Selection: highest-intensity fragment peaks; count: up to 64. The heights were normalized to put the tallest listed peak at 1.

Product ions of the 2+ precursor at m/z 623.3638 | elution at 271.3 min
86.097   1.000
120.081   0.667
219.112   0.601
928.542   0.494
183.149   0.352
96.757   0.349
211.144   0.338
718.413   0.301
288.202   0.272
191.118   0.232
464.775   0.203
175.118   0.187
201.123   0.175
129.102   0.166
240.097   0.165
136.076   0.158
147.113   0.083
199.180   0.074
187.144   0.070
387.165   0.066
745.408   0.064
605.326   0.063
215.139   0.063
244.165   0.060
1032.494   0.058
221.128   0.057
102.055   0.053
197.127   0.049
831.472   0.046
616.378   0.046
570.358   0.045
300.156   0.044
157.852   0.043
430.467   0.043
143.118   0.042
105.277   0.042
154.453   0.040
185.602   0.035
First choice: FAVPIITTDLR
Certainty: 99%
Lower-ranked matches: none
Modifications: none
Elemental formula: C58H96N14O16
Monoisotopic mass: 1244.7129 Da
Share of listed intensity explained: 71%
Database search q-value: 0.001
Neutral mass: 1244.713 Da
Marked peaks:
175.118,y1
288.202,y2
605.326,y5
718.413,y6
928.542,y8
464.775,y8++
219.112,b2
191.118,a2
183.149,internal PI-CO
187.144,internal IT-CO
197.127,internal VP
211.144,internal PI
215.139,internal IT
86.097,Imm-L/I
120.081,Imm-F

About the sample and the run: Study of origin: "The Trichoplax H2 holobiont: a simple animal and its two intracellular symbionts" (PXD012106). The specimen is from Trichoplax sp. H2. Recorded for this sample: material: whole animals. Digestion: trypsin. For these measurements the instrument was Q Exactive and fragmentation was done by HCD.